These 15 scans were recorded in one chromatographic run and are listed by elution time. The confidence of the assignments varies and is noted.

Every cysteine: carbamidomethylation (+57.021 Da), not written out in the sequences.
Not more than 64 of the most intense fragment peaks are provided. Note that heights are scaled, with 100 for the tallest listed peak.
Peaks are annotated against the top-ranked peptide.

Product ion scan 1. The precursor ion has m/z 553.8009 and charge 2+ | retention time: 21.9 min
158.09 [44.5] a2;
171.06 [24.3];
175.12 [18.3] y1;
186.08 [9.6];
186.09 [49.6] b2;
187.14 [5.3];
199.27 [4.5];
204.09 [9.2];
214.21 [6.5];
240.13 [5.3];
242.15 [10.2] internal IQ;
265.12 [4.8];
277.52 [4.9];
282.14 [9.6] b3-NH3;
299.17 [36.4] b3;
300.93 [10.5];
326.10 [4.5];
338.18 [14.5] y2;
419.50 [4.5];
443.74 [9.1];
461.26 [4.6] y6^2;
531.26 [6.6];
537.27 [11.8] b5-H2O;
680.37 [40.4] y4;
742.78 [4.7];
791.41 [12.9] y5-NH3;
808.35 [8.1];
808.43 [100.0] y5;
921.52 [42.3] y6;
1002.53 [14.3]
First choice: NAIQQK[+86.0368]YR 85%
Modified residues: hydroxyisobutyrylation on K6
Chemical formula: C48H79N15O15
Precursor error: -0.7 ppm
Measured neutral mass: 1105.587 Da
Order not fixed by the main ion series: N1-A2, Q5-K6

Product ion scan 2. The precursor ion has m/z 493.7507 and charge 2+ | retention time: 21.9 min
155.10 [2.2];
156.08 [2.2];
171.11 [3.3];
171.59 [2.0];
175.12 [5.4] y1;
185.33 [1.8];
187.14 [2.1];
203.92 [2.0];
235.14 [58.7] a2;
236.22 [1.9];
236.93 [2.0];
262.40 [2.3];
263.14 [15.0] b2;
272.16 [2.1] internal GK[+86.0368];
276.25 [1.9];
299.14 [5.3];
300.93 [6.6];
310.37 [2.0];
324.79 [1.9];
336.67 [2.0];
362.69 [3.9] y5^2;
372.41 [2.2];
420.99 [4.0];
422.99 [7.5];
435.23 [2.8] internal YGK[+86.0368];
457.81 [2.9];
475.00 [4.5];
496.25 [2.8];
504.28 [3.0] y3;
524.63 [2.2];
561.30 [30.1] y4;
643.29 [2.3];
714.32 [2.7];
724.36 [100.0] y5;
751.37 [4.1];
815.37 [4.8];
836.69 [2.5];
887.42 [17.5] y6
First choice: VYYGK[+86.0368]DR 90%
Modified residues: hydroxyisobutyrylation on K5
Chemical formula: C45H67N11O14
Precursor error: -0.0 ppm
Measured neutral mass: 985.487 Da
Order not fixed by the main ion series: K5-D6

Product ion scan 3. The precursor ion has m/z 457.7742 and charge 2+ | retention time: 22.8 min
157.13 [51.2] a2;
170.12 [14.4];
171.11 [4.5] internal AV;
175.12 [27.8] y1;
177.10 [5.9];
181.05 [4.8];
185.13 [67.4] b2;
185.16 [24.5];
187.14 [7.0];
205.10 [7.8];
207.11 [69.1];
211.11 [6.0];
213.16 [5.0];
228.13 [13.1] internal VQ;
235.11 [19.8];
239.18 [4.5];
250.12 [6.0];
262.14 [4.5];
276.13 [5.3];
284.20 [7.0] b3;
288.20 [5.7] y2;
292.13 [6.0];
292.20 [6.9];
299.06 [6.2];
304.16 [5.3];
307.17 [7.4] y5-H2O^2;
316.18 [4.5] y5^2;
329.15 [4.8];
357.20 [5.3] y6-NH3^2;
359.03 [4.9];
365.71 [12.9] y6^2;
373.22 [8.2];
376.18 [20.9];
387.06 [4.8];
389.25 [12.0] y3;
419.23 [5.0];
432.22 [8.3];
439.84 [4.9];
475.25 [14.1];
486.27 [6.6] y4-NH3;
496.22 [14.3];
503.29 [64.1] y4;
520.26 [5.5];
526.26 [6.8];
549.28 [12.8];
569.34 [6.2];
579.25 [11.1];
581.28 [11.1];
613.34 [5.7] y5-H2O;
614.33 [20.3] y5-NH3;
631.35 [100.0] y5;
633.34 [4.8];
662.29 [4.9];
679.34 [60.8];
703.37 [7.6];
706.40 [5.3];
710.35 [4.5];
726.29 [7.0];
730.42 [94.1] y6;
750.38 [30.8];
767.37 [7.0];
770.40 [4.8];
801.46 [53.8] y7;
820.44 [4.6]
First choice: LAVQNTIR 99%
Modified residues: none
Chemical formula: C39H71N13O12
Precursor error: -0.7 ppm
Measured neutral mass: 913.534 Da
Peptide ends: one end was not made by the enzyme
Order not fixed by the main ion series: none

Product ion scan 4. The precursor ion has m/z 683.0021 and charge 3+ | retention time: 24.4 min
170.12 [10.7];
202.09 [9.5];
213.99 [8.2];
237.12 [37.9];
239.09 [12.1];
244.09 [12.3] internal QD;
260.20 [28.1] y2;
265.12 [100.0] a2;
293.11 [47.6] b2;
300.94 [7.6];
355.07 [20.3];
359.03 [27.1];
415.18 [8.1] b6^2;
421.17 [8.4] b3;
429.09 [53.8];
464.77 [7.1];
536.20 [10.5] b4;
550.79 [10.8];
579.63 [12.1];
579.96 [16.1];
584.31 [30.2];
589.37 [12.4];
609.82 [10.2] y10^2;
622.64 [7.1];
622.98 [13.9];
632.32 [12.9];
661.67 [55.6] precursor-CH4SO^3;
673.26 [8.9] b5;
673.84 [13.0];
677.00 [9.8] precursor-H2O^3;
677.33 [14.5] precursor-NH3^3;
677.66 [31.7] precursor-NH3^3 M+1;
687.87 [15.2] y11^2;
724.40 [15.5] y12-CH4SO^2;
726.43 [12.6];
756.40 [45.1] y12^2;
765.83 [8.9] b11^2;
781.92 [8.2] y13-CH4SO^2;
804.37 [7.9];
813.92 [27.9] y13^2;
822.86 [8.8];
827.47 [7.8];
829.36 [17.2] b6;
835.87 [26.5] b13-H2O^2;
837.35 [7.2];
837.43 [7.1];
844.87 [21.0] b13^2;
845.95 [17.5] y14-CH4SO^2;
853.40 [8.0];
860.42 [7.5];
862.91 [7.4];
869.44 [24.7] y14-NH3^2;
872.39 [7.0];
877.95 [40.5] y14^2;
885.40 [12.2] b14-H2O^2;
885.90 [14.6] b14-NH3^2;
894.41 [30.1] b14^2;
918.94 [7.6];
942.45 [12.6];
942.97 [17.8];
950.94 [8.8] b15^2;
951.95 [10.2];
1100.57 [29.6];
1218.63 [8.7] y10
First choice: YEQDHRPEM[+15.9949]NK[+86.0368]GTVIK 80%
Measured neutral mass: 2045.984 Da

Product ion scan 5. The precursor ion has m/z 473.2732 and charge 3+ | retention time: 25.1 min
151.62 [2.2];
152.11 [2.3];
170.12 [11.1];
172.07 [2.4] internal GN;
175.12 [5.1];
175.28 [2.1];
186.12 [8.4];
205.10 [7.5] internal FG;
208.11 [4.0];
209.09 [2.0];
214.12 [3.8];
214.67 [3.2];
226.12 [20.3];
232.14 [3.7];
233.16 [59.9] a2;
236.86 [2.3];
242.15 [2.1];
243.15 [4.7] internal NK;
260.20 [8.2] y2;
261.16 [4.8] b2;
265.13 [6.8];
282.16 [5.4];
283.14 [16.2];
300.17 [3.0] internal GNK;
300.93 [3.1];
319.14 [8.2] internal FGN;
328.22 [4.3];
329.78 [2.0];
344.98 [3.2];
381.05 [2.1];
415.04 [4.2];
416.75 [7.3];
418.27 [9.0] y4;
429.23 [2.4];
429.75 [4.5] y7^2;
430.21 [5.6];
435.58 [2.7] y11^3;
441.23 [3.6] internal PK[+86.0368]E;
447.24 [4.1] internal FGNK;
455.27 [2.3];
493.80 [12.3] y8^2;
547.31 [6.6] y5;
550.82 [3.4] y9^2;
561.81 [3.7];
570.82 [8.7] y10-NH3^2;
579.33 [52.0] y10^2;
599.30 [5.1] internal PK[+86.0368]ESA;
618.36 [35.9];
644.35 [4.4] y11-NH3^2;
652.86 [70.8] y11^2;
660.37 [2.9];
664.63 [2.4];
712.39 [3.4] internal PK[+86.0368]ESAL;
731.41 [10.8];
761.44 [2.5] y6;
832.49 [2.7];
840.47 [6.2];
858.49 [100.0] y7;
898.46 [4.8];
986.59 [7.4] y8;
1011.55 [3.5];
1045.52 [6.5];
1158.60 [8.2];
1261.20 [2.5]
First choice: IFGNKPK[+86.0368]ESALK 90%
Modified residues: hydroxyisobutyrylation on K7
Chemical formula: C65H108N16O19
Precursor error: +0.1 ppm
Measured neutral mass: 1416.798 Da
Order not fixed by the main ion series: S9-A10, L11-K12

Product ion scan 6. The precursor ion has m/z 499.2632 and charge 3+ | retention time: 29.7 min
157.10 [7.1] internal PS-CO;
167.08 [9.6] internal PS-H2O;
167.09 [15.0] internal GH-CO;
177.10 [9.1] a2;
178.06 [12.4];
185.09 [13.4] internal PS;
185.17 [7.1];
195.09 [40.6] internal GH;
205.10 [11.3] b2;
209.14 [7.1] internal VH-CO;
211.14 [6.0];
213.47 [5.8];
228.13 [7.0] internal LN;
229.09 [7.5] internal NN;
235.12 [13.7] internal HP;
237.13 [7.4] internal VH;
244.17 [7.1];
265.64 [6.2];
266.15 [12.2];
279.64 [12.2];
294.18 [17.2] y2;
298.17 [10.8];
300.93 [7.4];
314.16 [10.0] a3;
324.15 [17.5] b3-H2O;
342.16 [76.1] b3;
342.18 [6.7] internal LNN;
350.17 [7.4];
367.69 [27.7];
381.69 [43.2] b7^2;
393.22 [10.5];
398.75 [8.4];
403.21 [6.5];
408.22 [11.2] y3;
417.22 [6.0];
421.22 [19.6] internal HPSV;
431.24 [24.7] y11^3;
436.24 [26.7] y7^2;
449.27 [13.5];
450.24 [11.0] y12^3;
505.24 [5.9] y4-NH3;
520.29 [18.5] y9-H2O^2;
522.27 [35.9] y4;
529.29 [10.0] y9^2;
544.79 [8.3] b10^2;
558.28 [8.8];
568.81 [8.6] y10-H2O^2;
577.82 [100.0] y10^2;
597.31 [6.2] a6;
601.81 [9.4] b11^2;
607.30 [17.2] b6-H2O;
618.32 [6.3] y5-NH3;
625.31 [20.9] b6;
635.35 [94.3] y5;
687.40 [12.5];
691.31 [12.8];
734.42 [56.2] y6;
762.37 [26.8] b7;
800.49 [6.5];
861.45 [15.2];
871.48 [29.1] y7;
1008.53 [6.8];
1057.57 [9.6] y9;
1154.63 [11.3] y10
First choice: FGHPSVHVLNNFK 99%
Modified residues: none
Chemical formula: C70H102N20O17
Precursor error: -3.6 ppm
Measured neutral mass: 1494.768 Da
Peptide ends: one end was not made by the enzyme
Order not fixed by the main ion series: S5-V6, F12-K13

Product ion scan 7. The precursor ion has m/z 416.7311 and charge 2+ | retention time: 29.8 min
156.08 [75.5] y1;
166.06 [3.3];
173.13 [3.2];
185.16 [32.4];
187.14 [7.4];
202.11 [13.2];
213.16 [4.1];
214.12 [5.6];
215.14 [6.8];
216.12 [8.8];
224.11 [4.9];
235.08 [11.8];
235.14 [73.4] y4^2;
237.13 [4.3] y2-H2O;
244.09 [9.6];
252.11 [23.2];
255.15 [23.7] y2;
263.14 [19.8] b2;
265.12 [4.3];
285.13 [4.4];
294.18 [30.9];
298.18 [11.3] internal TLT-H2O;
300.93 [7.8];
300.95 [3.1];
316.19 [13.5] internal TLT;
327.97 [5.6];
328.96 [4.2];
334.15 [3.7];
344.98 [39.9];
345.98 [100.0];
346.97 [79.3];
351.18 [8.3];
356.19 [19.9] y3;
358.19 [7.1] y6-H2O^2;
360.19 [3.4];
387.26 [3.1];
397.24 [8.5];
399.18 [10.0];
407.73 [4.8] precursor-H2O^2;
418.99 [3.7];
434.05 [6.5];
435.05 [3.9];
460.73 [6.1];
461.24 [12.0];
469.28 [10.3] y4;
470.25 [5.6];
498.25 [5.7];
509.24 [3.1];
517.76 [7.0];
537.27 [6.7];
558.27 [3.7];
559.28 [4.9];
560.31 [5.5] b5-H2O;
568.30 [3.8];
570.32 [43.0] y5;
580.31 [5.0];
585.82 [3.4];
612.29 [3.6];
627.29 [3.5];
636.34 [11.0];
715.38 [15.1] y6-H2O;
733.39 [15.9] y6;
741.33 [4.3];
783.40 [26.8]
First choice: VYTLTVH 99%
Modified residues: none
Chemical formula: C39H61N9O11
Precursor error: -1.7 ppm
Measured neutral mass: 831.448 Da
Peptide ends: one end was not made by the enzyme
Order not fixed by the main ion series: none

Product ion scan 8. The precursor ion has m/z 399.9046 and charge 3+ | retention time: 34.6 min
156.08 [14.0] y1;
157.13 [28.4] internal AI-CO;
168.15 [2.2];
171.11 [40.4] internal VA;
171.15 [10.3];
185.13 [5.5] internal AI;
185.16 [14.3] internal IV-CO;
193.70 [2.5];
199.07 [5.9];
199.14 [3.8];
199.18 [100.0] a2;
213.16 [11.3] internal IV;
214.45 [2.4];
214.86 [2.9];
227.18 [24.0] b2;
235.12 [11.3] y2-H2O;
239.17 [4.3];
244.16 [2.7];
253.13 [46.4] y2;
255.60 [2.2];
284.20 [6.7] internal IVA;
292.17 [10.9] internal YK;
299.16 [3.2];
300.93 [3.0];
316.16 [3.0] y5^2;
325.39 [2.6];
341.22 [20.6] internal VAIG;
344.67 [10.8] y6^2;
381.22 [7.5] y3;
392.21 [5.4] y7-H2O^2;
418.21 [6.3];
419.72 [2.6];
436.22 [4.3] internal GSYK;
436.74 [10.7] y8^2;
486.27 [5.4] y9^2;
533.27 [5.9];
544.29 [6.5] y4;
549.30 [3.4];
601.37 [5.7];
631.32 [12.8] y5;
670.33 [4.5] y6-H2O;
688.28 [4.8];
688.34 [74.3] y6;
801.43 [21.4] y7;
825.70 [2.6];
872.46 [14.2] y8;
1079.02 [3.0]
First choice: LIVAIGSYKPH 99%
Modified residues: none
Chemical formula: C57H92N14O14
Precursor error: +0.2 ppm
Measured neutral mass: 1196.692 Da
Peptide ends: one end was not made by the enzyme
Order not fixed by the main ion series: none

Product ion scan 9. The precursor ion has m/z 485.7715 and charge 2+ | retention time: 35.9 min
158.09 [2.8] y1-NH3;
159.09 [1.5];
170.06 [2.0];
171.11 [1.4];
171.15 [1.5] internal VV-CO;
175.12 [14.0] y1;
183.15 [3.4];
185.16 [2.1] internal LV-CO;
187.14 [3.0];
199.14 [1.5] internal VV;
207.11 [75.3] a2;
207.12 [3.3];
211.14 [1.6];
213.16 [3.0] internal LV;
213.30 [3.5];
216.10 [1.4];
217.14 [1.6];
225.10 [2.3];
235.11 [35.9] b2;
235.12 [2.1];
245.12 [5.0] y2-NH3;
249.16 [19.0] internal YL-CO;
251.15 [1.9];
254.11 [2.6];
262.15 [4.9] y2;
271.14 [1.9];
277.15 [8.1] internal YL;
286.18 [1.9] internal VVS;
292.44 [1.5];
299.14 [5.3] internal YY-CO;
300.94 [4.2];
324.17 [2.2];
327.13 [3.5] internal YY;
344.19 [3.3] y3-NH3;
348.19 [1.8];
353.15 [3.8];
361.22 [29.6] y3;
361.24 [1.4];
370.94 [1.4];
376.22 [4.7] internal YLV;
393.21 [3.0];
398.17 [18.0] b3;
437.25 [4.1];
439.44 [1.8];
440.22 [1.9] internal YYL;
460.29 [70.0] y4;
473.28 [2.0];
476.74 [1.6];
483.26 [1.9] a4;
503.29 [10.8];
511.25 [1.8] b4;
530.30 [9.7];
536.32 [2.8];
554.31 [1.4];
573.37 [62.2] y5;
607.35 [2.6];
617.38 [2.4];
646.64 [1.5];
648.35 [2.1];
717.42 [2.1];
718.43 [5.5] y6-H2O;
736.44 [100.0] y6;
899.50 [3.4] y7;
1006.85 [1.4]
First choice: AYYLVVSR 99%
Modified residues: none
Chemical formula: C46H71N11O12
Precursor error: +0.1 ppm
Measured neutral mass: 969.528 Da
Peptide ends: one end was not made by the enzyme
Order not fixed by the main ion series: none

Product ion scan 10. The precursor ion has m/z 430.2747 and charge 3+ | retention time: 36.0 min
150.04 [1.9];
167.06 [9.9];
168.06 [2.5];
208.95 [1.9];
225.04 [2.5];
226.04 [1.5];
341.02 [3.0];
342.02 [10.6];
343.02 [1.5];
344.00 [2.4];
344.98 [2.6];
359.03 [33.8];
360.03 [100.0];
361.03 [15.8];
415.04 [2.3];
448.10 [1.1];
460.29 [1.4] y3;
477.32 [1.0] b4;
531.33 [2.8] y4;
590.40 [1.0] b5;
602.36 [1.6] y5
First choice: LLHILPAAAK[+86.0368]R 40%
Measured neutral mass: 1287.802 Da

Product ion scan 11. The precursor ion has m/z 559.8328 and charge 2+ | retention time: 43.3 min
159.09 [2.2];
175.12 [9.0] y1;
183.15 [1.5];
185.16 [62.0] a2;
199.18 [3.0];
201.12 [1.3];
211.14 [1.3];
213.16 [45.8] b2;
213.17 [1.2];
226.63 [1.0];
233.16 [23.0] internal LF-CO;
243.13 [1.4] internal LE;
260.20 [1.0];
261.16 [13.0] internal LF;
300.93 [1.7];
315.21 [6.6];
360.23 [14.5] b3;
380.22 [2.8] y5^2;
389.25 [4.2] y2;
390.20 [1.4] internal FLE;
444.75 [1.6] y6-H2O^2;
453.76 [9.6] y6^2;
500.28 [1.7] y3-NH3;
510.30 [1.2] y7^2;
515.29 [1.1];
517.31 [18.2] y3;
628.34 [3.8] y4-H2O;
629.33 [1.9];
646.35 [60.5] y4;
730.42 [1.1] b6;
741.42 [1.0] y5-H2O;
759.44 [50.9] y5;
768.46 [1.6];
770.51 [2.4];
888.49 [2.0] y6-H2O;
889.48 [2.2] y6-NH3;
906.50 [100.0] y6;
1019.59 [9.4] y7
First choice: VLFLEQK[+86.0368]R 90%
Modified residues: hydroxyisobutyrylation on K7
Chemical formula: C52H87N13O14
Precursor error: +1.3 ppm
Measured neutral mass: 1117.651 Da
Order not fixed by the main ion series: none

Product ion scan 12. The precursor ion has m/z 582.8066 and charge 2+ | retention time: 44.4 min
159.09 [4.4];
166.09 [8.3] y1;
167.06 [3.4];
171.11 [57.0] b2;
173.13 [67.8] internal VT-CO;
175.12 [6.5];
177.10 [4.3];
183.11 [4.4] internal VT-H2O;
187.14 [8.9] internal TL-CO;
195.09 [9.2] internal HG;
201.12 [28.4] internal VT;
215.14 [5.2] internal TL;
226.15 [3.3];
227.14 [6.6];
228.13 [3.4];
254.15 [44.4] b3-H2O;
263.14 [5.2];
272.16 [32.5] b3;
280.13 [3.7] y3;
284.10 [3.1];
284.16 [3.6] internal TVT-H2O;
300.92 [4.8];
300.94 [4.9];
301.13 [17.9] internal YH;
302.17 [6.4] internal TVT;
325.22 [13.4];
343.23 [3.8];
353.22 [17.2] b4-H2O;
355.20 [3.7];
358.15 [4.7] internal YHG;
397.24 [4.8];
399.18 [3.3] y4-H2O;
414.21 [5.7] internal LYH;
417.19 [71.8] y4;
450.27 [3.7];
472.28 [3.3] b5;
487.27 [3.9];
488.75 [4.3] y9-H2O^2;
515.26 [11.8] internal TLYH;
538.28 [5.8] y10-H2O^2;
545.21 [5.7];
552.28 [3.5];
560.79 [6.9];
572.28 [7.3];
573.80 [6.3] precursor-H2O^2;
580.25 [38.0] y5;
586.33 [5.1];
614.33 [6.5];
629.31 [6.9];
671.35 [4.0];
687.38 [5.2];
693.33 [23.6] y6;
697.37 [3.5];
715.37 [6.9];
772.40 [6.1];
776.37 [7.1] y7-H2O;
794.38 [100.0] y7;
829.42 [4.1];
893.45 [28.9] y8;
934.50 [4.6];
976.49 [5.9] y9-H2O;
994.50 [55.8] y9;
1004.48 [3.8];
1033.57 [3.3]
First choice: AVTVTLYHGGF 99%
Modified residues: none
Chemical formula: C55H81N13O15
Precursor error: +1.0 ppm
Measured neutral mass: 1163.599 Da
Peptide ends: one end was not made by the enzyme
Order not fixed by the main ion series: A1-V2

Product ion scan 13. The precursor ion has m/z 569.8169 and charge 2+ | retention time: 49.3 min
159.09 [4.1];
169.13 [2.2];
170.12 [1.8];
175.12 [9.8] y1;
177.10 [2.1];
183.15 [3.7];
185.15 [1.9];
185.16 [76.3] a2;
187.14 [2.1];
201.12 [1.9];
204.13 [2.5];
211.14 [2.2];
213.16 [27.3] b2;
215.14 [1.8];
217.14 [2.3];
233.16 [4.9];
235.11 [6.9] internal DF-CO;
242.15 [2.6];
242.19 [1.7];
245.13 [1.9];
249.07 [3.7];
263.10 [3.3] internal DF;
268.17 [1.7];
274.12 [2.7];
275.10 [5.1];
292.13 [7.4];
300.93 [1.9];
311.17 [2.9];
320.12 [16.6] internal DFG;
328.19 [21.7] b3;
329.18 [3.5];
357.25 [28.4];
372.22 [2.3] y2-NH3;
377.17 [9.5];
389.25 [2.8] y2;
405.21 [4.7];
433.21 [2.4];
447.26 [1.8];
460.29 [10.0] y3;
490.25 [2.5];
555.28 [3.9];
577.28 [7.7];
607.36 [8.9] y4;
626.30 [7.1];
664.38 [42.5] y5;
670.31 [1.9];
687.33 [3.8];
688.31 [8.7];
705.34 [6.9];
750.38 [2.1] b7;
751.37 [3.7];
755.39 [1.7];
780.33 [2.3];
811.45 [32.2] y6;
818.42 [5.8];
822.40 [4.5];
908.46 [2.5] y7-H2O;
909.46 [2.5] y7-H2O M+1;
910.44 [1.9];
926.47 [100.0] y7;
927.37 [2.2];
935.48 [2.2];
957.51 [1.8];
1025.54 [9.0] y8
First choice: IVDFGFAK[+86.0368]R 45%; LVDFGFAK[+86.0368]R 45%
Mass alone cannot separate the I and L versions.
Measured neutral mass: 1137.619 Da

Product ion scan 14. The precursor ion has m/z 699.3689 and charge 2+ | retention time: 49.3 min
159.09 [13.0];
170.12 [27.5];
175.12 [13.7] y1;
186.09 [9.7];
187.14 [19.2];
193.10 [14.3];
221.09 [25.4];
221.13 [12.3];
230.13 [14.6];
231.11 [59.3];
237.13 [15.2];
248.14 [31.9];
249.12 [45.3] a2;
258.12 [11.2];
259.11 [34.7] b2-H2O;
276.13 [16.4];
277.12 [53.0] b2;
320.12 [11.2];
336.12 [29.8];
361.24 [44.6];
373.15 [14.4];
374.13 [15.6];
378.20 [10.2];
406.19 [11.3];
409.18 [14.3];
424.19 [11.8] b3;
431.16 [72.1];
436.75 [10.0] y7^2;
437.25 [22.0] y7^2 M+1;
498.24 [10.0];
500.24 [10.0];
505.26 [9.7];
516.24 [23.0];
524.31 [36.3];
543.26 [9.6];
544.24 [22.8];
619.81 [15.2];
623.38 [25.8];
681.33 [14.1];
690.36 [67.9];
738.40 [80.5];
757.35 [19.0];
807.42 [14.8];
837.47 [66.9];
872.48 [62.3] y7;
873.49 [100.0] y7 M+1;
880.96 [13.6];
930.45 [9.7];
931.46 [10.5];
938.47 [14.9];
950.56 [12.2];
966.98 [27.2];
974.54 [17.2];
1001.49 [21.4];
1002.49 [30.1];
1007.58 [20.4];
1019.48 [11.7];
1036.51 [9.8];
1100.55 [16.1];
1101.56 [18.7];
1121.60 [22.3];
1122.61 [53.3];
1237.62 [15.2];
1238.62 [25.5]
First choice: FEFTPEGISK[+86.0368]R with an M+1 precursor 25%
Measured neutral mass: 1396.723 Da (M+1 peak)

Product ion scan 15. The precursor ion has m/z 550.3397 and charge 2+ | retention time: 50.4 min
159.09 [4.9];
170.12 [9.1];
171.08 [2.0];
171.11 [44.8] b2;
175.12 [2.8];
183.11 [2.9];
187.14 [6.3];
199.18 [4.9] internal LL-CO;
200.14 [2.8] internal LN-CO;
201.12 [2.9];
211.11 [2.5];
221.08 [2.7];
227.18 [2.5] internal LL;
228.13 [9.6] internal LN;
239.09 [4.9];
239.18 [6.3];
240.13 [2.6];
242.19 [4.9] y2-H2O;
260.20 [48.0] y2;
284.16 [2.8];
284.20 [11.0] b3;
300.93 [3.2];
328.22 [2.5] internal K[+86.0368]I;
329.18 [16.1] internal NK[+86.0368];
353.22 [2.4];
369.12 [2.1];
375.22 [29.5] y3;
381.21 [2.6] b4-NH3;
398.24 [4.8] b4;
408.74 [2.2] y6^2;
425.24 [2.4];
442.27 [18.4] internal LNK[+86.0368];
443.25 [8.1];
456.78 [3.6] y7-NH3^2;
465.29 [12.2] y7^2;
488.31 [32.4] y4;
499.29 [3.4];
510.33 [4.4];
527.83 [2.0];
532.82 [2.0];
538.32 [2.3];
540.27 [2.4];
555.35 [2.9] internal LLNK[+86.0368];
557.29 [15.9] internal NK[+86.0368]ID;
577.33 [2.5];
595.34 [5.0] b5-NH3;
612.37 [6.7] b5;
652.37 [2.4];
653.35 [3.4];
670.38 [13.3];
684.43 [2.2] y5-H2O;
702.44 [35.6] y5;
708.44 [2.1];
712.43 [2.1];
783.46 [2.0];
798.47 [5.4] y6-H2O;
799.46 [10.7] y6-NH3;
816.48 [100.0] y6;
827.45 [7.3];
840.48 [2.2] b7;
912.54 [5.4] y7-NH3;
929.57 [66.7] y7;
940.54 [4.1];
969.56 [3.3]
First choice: GLLNK[+86.0368]IDIK 90%
Modified residues: hydroxyisobutyrylation on K5
Chemical formula: C50H90N12O15
Precursor error: -0.0 ppm
Measured neutral mass: 1098.665 Da
Order not fixed by the main ion series: G1-L2, I8-K9

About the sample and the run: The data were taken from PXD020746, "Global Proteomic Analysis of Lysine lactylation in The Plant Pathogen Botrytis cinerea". Sample details: organism: Botrytis cinerea; strain: B05.10; material: mycelium; genotype: wild type; medium: YEPD; extract: anti-lactyllysine enriched tryptic peptides. Enzyme used for proteolysis: trypsin. Acquisition details: instrument Q Exactive HF, fragmentation HCD.